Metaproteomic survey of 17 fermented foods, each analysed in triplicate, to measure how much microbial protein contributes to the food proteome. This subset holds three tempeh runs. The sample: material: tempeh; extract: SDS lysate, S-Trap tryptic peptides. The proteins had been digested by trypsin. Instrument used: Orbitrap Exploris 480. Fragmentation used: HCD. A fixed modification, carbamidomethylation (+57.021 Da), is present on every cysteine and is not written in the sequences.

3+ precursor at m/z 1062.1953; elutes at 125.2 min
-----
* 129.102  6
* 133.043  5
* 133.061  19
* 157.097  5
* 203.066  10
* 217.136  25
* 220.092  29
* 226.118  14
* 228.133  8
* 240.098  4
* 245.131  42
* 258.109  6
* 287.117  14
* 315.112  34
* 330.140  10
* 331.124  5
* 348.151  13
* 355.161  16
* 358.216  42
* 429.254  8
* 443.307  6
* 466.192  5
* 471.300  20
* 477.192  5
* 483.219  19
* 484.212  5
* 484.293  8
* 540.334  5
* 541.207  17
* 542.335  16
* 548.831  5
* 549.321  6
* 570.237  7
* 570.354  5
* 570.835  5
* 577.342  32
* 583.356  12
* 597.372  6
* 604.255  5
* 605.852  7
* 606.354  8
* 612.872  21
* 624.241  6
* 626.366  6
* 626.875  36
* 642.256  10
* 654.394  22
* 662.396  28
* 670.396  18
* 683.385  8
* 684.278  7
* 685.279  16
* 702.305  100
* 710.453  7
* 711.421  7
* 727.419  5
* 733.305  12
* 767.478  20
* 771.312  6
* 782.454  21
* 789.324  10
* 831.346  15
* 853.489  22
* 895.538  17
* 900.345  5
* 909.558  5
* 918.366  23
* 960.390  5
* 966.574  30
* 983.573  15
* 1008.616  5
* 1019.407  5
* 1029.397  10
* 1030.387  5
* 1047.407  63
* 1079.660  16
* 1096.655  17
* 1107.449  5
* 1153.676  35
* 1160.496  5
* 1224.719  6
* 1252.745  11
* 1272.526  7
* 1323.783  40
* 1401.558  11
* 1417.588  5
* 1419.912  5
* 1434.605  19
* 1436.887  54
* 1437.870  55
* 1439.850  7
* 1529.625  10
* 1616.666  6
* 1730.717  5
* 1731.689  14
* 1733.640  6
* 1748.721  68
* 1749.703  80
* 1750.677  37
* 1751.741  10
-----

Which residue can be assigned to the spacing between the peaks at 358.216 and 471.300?
The interval measures 113.084 and matches leucine or isoleucine (L/I), residue mass 113.084.

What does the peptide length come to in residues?
30 residues in total.

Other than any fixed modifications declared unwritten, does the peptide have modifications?
No modifications to list.

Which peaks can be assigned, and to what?
702.305 = y6 | 1748.721 = y15 | 245.131 = b2 | 358.216 = b3 | 1323.783 = b14 | 626.875 = b13++ | 1153.676 = b12 | 315.112 = int PGC | 577.342 = b12++ | 220.092 = y2 | 662.396 = b14++ | 217.136 = a2 | 471.300 = b4 | 1434.605 = y12 | 483.219 = int PQEQ | 133.061 = y1 | 670.396 = b6 | 1096.655 = b11 | 541.207 = int PGCPE | 542.335 = b5 | 685.279 = y6-NH3 | 355.161 = int EPQ | 983.573 = b10 | 831.346 = y7 | 1731.689 = y15-NH3 | 226.118 = int PQ | 348.151 = y3 | 733.305 = int PETFEE | 1252.745 = b13 | 642.256 = int PGCPET | 330.140 = y3-H2O | 203.066 = y2-NH3 | 228.133 = int GVA | 129.102 = int GV-CO | 258.109 = int QE | 443.307 = a4 | 477.192 = y4 | 331.124 = y3-NH3 | 727.419 = b7 | 960.390 = y8 | 1107.449 = y9 | 157.097 = int GV | 1417.588 = y12-NH3 | 548.831 = b11++ | 133.043 = imm(C(cam)) | 240.098 = int QE-H2O

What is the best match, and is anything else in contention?
MIIIAQGKGALGVAIPGCPETFEEPQEQSN
Conf.: 0.99